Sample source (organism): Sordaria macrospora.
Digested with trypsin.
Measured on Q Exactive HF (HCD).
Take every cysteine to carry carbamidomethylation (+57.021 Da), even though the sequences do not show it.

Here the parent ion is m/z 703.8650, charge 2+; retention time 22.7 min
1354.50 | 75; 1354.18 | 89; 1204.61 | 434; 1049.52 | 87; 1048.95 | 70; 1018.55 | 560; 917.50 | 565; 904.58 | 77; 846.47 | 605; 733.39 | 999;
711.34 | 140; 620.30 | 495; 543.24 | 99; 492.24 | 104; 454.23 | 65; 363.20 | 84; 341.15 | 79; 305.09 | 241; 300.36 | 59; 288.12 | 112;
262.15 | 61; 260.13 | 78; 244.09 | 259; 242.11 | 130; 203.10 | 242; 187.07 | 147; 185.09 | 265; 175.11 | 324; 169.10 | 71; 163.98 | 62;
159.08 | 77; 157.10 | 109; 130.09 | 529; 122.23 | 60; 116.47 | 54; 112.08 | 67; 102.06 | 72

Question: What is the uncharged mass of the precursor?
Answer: 1405.715 Da, found by subtracting 1.00728 from the m/z and multiplying the difference by 2.

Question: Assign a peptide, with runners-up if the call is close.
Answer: TTGETAIIQETSR [very high]

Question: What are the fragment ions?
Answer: y2 (262.15); y3 (363.20); y4 (492.24); y5 (620.30); y6 (733.39); y7 (846.47); y8 (917.50); y9 (1018.55); y11 (1204.61); b2 (203.10); b2-H2O (185.09); b3-H2O (242.11); b6-H2O (543.24); a2 (175.11); TG internal (159.08); GE internal (187.07); TGE internal (288.12); imm E (102.06)

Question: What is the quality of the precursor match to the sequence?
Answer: Taking 703.8597 as the calculated m/z, the error equals +7.5 ppm.